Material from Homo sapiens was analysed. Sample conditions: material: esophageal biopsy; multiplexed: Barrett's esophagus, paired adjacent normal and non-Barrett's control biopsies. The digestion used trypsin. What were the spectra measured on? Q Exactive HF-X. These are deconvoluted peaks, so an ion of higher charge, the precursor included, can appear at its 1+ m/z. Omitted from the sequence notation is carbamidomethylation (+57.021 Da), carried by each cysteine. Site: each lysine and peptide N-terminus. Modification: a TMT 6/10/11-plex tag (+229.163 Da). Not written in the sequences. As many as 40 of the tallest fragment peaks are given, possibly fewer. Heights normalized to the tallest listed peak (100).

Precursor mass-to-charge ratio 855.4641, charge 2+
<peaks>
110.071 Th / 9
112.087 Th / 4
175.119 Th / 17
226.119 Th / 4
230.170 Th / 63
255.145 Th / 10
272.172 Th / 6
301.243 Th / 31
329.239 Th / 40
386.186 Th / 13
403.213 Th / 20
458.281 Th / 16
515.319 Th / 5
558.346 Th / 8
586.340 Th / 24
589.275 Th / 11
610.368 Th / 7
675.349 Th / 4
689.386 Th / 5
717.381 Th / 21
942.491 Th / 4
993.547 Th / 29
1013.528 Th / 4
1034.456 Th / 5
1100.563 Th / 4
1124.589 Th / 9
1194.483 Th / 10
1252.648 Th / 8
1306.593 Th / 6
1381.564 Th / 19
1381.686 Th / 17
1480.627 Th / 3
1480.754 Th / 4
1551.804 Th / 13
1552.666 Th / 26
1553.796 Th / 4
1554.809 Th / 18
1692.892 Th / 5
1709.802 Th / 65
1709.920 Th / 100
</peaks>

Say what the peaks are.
{"175.119": "y1", "272.172": "y2", "610.368": "y6", "993.547": "y10", "1124.589": "y11", "1252.648": "y12", "1381.686": "y13", "329.239": "b1", "458.281": "b2", "586.340": "b3", "717.381": "b4", "942.491": "b6", "1013.528": "b7", "1100.563": "b8", "255.145": "y2-NH3", "301.243": "a1", "558.346": "a3", "689.386": "a4", "1709.920": "precursor", "112.087": "immonium R-NH3", "230.170": "whole tag"}

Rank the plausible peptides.
1) VEQMPQASPGLAPR (secure)